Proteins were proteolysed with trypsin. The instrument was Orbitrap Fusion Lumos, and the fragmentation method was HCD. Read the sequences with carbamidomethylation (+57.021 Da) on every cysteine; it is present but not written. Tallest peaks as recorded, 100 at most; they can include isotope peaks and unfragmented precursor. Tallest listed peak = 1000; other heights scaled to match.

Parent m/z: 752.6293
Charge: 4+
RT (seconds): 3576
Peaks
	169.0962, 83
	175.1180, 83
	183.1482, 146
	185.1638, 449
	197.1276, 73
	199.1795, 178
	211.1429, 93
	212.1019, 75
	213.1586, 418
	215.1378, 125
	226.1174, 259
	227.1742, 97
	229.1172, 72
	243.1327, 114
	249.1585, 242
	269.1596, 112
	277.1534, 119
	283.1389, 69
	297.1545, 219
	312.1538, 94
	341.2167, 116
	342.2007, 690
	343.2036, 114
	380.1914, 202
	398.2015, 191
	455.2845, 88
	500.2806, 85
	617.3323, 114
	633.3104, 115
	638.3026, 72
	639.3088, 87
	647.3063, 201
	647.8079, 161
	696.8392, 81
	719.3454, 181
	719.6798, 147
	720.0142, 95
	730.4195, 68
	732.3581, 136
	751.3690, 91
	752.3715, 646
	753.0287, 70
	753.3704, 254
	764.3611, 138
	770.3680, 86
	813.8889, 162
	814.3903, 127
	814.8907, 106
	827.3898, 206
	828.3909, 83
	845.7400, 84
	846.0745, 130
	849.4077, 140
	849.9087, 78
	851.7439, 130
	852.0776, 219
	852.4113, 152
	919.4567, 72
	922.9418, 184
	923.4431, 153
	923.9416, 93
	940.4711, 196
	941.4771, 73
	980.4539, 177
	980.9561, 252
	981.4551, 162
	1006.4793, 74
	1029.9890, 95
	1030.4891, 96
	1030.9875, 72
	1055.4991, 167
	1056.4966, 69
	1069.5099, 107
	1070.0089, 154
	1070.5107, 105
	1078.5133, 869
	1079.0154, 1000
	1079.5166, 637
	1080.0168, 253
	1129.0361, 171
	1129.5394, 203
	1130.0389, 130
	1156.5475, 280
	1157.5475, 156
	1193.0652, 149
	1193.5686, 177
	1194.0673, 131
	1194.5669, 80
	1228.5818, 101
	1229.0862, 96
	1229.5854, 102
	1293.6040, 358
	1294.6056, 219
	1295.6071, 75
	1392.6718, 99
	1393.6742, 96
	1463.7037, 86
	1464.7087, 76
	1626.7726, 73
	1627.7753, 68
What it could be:
1. IVELPAGATPVDFAYAVHTDIGHACVGAR	99%
Elemental formula: C134H207N37O40S | Calculated monoisotopic mass: 3006.5022 Da | Residues the ladder does not order: I1-V2, G7-A8, A24-A28
Peak annotations: 169.0962 int PA, 175.1180 y1, 183.1482 int LP-CO, 185.1638 a2, 197.1276 int PV, 211.1429 int LP, 213.1586 b2, 215.1378 int EL-CO, 226.1174 int PAG, 229.1172 int VE, 243.1327 int EL, 297.1545 int PAGA, 312.1538 int PVD, 342.2007 b3, 343.2036 b3 13C, 398.2015 int PAGAT, 455.2845 b4, 633.3104 y6, 638.3026 y12-H2O^2+, 647.3063 y12^2+, 647.8079 y12^2+ 13C, 696.8392 y13^2+, 719.3454 y20^3+, 719.6798 y20^3+ 13C, 720.0142 y20^3+ 13C2, 732.3581 y14^2+, 770.3680 y7, 813.8889 y15^2+, 814.3903 y15^2+ 13C, 814.8907 y15^2+ 13C2, 827.3898 y8, 828.3909 y8 13C, 849.4077 y16^2+, 849.9087 y16^2+ 13C, 851.7439 y25^3+, 852.0776 y25^3+ 13C, 852.4113 y25^3+ 13C2, 922.9418 y17^2+, 923.4431 y17^2+ 13C, 923.9416 y17^2+ 13C2, 940.4711 y9, 941.4771 y9 13C, 980.4539 y18^2+, 980.9561 y18^2+ 13C, 981.4551 y18^2+ 13C2, 1029.9890 y19^2+, 1030.4891 y19^2+ 13C, 1030.9875 y19^2+ 13C2, 1055.4991 y10, 1056.4966 y10 13C, 1069.5099 y20-H2O^2+, 1070.0089 y20-NH3^2+, 1070.5107 y20-NH3^2+ 13C, 1078.5133 y20^2+, 1079.0154 y20^2+ 13C, 1079.5166 y20^2+ 13C2, 1080.0168 y20^2+ 13C3, 1129.0361 y21^2+, 1129.5394 y21^2+ 13C, 1130.0389 y21^2+ 13C2, 1156.5475 y11, 1157.5475 y11 13C, 1193.0652 y23^2+, 1193.5686 y23^2+ 13C, 1194.0673 y23^2+ 13C2, 1194.5669 y23^2+ 13C3, 1228.5818 y24^2+, 1229.0862 y24^2+ 13C, 1229.5854 y24^2+ 13C2, 1293.6040 y12, 1294.6056 y12 13C, 1295.6071 y12 13C2, 1392.6718 y13, 1393.6742 y13 13C, 1463.7037 y14, 1464.7087 y14 13C, 1626.7726 y15, 1627.7753 y15 13C